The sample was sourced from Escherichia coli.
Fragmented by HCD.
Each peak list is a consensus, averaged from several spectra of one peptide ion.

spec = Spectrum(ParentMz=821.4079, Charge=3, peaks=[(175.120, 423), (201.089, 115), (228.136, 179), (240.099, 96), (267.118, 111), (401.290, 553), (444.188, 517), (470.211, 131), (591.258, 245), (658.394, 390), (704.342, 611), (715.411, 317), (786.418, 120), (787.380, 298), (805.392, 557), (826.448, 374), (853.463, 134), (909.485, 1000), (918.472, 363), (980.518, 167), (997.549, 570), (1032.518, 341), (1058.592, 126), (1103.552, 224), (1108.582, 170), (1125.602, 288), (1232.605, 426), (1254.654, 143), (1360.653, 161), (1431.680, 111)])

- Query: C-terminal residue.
  R, that is, arginine.

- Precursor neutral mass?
  Taking the proton mass 1.00728 off the m/z and then multiplying by 3 gives 2461.202 Da.

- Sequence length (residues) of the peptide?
  22 residues long.

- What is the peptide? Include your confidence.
  RGDDFITLNAEQAM(cam)QGAADILR, probability 0.99

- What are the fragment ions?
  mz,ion
175.120,y1
201.089,int AE
228.136,int LN
401.290,y3
444.188,b4
591.258,b5
658.394,y6
704.342,b6
715.411,y7
787.380,b7-18
805.392,b7
826.448,y8-17
918.472,b8
1032.518,b9
1103.552,b10
1232.605,b11
1360.653,b12
1431.680,b13

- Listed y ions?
  y1, y3, y6 and y7.

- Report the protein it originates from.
  NADH-quinone oxidoreductase subunit G (nuoG, P33602), residues 286 to 307.

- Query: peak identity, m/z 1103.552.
  Ion b10 is the peak at m/z 1103.552: the first 10 residues (RGDDFITLNA), charge 1+.

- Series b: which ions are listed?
  b4, b5, b6, b7, b8, b9, b10, b11, b12 and b13.